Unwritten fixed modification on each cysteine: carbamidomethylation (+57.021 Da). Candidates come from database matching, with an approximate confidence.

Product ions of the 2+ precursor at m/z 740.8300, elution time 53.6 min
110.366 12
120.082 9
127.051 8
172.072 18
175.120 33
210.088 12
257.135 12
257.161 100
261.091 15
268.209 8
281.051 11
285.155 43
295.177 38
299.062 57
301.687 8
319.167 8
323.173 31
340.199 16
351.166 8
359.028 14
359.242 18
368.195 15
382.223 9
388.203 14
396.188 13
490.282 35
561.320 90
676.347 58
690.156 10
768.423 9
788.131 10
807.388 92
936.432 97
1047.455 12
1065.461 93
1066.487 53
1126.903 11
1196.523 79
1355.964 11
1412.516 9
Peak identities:
y1	175.120
y3	359.242
y4	490.282
y5	561.320
y6	676.347
y7	807.388
y8	936.432
y10	1196.523
b3	172.072
b4	285.155
y9-18	1047.455
a4	257.161
ME internal	261.091
Match: GGGLMEEMN[Deamidated]AMLAR
Match confidence: very likely, 90%
Other candidates: none
Modified residues: deamidation on N9 | Mass error: -4.4 ppm | Intensity explained: 58% | Organism: Homo sapiens | Stretches of unproven order: M5-E6, L12-A13

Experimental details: Biological source: Homo sapiens. Ions fragmented via HCD.